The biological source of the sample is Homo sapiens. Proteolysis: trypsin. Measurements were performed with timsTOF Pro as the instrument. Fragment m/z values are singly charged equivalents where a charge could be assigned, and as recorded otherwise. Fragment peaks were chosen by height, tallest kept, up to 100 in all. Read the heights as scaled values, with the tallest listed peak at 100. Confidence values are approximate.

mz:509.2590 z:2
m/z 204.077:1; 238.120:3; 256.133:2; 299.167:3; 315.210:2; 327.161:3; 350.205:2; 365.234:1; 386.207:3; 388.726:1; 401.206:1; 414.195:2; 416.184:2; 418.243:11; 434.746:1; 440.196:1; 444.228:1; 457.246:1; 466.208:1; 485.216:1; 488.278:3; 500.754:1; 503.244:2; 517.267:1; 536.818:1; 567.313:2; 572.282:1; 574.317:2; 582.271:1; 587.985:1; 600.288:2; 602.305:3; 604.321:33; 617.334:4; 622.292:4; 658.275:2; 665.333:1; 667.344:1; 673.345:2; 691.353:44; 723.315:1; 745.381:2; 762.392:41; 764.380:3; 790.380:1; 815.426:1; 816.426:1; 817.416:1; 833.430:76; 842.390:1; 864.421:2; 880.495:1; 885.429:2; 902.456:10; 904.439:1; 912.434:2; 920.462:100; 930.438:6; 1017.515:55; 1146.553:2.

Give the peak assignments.
m/z 418.243: y4
m/z 604.321: y5
m/z 691.353: y6
m/z 762.392: y7
m/z 833.430: y8
m/z 920.462: y9
m/z 256.133: b3
m/z 327.161: b4
m/z 414.195: b5
m/z 600.288: b6
m/z 673.345: y6-H2O
m/z 815.426: y8-H2O
m/z 902.456: y9-H2O
m/z 238.120: b3-H2O
m/z 582.271: b6-H2O
m/z 386.207: a5
m/z 572.282: a6
m/z 500.754: precursor-NH3^2+
m/z 1017.515: precursor
m/z 444.228: int. ASWV
m/z 816.426: y8-H2O iso1

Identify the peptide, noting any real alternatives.
#1 PSAASWVGSR, 99%

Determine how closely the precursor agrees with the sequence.
The theoretical m/z is 509.2592, which gives an error of -0.5 ppm.

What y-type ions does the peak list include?
y4, y5, y6, y7, y8 and y9.